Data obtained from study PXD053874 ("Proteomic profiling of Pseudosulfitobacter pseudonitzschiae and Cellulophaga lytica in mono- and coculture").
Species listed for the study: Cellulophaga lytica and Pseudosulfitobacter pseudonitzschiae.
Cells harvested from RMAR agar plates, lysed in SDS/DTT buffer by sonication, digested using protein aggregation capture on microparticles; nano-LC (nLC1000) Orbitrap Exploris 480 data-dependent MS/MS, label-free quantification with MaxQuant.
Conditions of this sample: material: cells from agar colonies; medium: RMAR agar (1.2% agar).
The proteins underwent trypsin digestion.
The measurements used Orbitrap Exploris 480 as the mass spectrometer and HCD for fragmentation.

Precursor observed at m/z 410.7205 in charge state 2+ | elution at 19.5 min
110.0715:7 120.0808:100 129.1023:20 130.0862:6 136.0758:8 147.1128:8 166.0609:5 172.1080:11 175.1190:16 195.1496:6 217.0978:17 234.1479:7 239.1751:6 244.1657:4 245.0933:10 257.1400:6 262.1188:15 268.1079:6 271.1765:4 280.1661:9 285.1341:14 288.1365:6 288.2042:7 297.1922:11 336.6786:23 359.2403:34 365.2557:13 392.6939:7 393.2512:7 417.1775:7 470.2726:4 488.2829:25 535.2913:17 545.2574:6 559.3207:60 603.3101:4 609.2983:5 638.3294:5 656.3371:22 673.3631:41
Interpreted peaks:
- y(1) +R, 175.1190
- y(2) +L, 288.2042
- y(3) +A, 359.2403
- y(4) +E, 488.2829
- y(5) +A, 559.3207
- y(5)(2+), 280.1661
- y(6) +N, 673.3631
- b(2) +FN, 262.1188
- y(2)-NH3, 271.1765
- y(4)-H2O, 470.2726
- y(6)-NH3, 656.3371
- b(2)-NH3, 245.0933
- F immonium, 120.0808
Best match: FNAEALR, probability 99%
Modified residues: none
Molecular formula: C36H57N11O11
Precursor error: +3.1 ppm
Matched intensity: 59%
Backbone bonds with an ion: 6 of 6
Source protein: DUF4369 domain-containing protein (Celly_0509, F0RA15)
Protein positions: 134-140
Stretches of unproven order: none